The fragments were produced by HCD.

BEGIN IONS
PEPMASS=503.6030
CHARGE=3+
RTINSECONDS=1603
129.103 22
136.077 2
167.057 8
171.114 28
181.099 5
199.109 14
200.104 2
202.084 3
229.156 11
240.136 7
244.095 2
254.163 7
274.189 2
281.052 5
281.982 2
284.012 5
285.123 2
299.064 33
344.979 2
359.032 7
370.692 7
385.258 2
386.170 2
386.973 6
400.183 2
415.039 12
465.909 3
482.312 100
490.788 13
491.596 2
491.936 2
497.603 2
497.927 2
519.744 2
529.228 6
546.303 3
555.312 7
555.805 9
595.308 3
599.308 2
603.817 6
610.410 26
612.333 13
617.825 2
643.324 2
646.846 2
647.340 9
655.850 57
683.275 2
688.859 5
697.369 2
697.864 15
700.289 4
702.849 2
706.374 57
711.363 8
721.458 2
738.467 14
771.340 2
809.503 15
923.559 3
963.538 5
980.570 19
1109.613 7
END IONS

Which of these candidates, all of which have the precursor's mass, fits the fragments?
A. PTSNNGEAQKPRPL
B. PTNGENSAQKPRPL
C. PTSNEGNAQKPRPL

Candidate C. The b and y ions that match come to 15 for A, 11 for B and 17 for C.

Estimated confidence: very strong, 99%
Ions assigned: 171.114 a2, 181.099 b2-H2O, 199.109 b2, 200.104 AQ internal, 202.084 SN internal, 229.156 y2, 244.095 NE internal, 254.163 PR internal, 385.258 y3, 400.183 b4, 482.312 y4, 490.788 y9^2+, 497.603 precursor-H2O^3+, 497.927 precursor-NH3^3+, 529.228 b5, 546.303 y10-H2O^2+, 555.312 y10^2+, 603.817 y11-NH3^2+, 610.410 y5, 612.333 y11^2+, 646.846 y12-H2O^2+, 647.340 y12-NH3^2+, 655.850 y12^2+, 697.369 y13-H2O^2+, 697.864 y13-NH3^2+, 700.289 b7, 706.374 y13^2+, 738.467 y6, 809.503 y7, 963.538 y9-NH3, 980.570 y9, 1109.613 y10